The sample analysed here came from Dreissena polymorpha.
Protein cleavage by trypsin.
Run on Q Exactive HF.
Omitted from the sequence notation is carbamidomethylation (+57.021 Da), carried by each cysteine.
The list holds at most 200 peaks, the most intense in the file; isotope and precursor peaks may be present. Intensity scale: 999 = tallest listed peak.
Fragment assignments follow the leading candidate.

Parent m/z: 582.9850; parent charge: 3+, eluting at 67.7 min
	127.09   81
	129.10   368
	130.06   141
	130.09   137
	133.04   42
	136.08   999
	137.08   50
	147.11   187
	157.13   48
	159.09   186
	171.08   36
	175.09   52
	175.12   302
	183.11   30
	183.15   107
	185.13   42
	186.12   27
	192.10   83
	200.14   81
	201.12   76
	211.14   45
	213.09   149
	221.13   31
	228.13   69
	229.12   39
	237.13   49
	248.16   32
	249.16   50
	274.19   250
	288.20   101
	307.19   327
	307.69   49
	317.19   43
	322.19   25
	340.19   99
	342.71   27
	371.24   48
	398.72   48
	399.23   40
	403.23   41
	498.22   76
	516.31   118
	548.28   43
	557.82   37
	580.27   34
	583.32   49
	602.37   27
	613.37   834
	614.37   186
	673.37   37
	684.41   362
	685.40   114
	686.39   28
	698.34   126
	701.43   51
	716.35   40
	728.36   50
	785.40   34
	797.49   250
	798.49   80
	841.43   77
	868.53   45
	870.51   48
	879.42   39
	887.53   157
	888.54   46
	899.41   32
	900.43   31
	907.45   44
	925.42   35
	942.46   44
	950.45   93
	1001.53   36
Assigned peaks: 175.12 y1, 274.19 y2, 403.23 y3, 516.31 y4, 613.37 y5, 307.19 y5++, 684.41 y6, 342.71 y6++, 797.49 y7, 868.53 y8, 228.13 b3, 399.23 b4, 716.35 b7, 879.42 b8, 950.45 b9, 557.82 y10-H2O++, 698.34 b7-H2O, 200.14 a3, 371.24 a4, 157.13 internal AI-CO, 183.15 internal PI-CO, 185.13 internal AI, 201.12 internal EV-CO, 211.14 internal PI, 229.12 internal EV, 340.19 internal PIE, 136.08 imm(Y), 137.08 imm(Y) isotope, 307.69 y5++ isotope, 614.37 y5 isotope, 685.40 y6 isotope, 798.49 y7 isotope
Likeliest peptide: LGGK(carb)SETYAIAPIEVR
Chance of being right: 85%
Modified residues: carbamylation on K4; Chemical formula: C77H127N21O25; Mass error: +1.1 ppm; Explained intensity: 64%; Backbone bonds with an ion: 11 of 15; Neutral mass: 1745.933 Da